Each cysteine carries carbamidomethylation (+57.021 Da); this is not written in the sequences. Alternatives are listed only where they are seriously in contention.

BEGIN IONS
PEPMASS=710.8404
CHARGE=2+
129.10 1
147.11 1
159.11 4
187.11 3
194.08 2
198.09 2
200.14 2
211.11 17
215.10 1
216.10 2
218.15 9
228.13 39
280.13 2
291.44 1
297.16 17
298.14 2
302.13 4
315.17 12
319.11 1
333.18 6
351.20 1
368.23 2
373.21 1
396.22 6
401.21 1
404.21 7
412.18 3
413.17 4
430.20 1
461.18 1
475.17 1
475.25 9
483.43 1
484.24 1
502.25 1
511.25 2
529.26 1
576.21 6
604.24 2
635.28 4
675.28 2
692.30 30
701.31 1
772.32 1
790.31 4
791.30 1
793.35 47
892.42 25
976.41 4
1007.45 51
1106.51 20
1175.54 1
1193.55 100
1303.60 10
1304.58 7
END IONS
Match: VQSVDVTGCAADAK (prob. 99%)
PTMs: only the fixed ones
Theoretical neutral mass: 1419.6664 Da
Error: -0.1 ppm
Explained intensity: 91%
Backbone bonds with an ion: 12 of 13
Protein: Ecdysteroid-regulated 16 kDa protein-like (LOC113503728, A0A7E5WMM5)
Species: Trichoplusia ni
Measured neutral mass: 1419.666 Da
Fragment assignments:
147.11	y1
218.15	y2
333.18	y3
404.21	y4
475.25	y5
635.28	y6
692.30	y7
793.35	y8
892.42	y9
1007.45	y10
1106.51	y11
1193.55	y12
228.13	b2
315.17	b3
529.26	b5
129.10	y1-H2O
675.28	y7-NH3
1175.54	y12-H2O
1303.60	y13-H2O
1304.58	y13-NH3
211.11	b2-NH3
297.16	b3-H2O
298.14	b3-NH3
396.22	b4-H2O
511.25	b5-H2O
200.14	a2
159.11	int. SV-CO
187.11	int. SV
198.09	int. QS-H2O
215.10	int. VD
216.10	int. QS
302.13	int. SVD
319.11	int. TGC
401.21	int. SVDV

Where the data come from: The study covers Spodoptera frugiperda and Trichoplusia ni. The sample: strain: High Five; material: cells; extract: tryptic peptides, high pH reversed-phase prefractionated; method: MaxQuant Andromeda peak list, HCD FTMS. Enzyme: trypsin. Fragment m/z values are singly charged equivalents where a charge could be assigned, and as recorded otherwise.